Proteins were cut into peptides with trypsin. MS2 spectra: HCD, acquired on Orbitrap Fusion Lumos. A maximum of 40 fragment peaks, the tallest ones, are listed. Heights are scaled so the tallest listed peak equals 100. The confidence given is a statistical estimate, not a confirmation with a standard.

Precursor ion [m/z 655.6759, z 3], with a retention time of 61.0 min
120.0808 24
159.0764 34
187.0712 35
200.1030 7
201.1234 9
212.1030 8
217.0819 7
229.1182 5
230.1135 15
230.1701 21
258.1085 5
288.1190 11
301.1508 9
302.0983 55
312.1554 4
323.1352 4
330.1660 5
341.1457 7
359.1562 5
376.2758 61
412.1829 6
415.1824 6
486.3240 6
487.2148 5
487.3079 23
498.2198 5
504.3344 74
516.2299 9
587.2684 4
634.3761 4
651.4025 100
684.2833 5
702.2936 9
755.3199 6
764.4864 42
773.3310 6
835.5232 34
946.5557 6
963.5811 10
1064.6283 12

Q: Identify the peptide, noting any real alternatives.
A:
* DADLTDAAQTQALFQK(+229.16) (99%)

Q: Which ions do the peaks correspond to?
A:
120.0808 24 imm F
159.0764 34 a2
187.0712 35 b2
200.1030 7 int AQ
201.1234 9 int DL-CO
212.1030 8 int QT-H2O
217.0819 7 int TD
229.1182 5 int DL
230.1135 15 int QT
230.1701 21 intact tag
258.1085 5 int DAA
288.1190 11 int TDA
301.1508 9 int AQT
302.0983 55 b3
312.1554 4 int DLT-H2O
323.1352 4 unassigned
330.1660 5 int DLT
341.1457 7 unassigned
359.1562 5 int TDAA
376.2758 61 y1
412.1829 6 unassigned
415.1824 6 b4
486.3240 6 y2-H2O
487.2148 5 unassigned
487.3079 23 y2-NH3
498.2198 5 b5-H2O
504.3344 74 y2
516.2299 9 b5
587.2684 4 unassigned
634.3761 4 y3-NH3
651.4025 100 y3
684.2833 5 b7-H2O
702.2936 9 b7
755.3199 6 b8-H2O
764.4864 42 y4
773.3310 6 b8
835.5232 34 y5
946.5557 6 y6-NH3
963.5811 10 y6
1064.6283 12 y7

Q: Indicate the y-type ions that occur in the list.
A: y1, y2, y3, y4, y5, y6 and y7.